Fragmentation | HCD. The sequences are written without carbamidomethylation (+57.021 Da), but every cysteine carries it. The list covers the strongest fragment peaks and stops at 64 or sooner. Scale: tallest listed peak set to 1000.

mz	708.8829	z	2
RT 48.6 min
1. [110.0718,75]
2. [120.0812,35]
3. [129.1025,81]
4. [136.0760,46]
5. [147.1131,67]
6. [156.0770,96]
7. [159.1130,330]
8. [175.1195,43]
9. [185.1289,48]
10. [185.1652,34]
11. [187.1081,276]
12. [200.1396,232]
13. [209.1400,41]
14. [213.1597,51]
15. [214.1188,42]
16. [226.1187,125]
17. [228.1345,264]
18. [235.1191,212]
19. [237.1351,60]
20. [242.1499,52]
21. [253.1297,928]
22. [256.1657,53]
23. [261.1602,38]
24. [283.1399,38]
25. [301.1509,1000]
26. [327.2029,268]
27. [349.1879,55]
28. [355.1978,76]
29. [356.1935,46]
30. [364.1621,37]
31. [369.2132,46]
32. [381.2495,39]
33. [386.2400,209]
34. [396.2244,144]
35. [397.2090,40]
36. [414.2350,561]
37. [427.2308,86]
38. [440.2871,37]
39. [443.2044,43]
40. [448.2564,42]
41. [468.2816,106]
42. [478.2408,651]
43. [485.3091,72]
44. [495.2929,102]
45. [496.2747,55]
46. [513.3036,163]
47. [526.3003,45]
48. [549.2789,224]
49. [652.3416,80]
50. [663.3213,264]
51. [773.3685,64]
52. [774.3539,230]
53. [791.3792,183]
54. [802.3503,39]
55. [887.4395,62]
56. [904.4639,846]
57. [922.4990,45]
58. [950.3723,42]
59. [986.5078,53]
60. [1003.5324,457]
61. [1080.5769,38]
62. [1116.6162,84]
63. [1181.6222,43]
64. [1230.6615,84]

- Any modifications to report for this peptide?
  No, nothing to report.

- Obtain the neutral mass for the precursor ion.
  Applying (m/z − 1.00728) × 2 yields 1415.751 Da.

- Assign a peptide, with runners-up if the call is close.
  SVNLVLQNAPQPH
How sure: 99%

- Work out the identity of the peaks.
  y1+ = 156.0770; y2+ = 253.1297; y4+ = 478.2408; y5+ = 549.2789; y6+ = 663.3213; y7+ = 791.3792; y8+ = 904.4639; y9+ = 1003.5324; y10+ = 1116.6162; y11+ = 1230.6615; b2+ = 187.1081; b3+ = 301.1509; b4+ = 414.2350; b5+ = 513.3036; y2-H2O+ = 235.1191; y3-NH3+ = 364.1621; y7-NH3+ = 774.3539; y8-NH3+ = 887.4395; y9-NH3+ = 986.5078; b3-H2O+ = 283.1399; b4-H2O+ = 396.2244; b4-NH3+ = 397.2090; b5-H2O+ = 495.2929; b5-NH3+ = 496.2747; b9-NH3+ = 922.4990; a2+ = 159.1130; a4+ = 386.2400; a5+ = 485.3091; int(LV-CO) = 185.1652; int(NL-CO) = 200.1396; int(LV) = 213.1597; int(VN) = 214.1188; int(PQ) = 226.1187; int(NL) = 228.1345; int(LQ) = 242.1499; int(VNL) = 327.2029; int(LQN) = 356.1935; int(LQNA) = 427.2308; int(NLVL) = 440.2871; immonium H = 110.0718

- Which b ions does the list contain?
  b2, b3, b4 and b5.

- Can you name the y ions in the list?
  y1, y2, y4, y5, y6, y7, y8, y9, y10 and y11.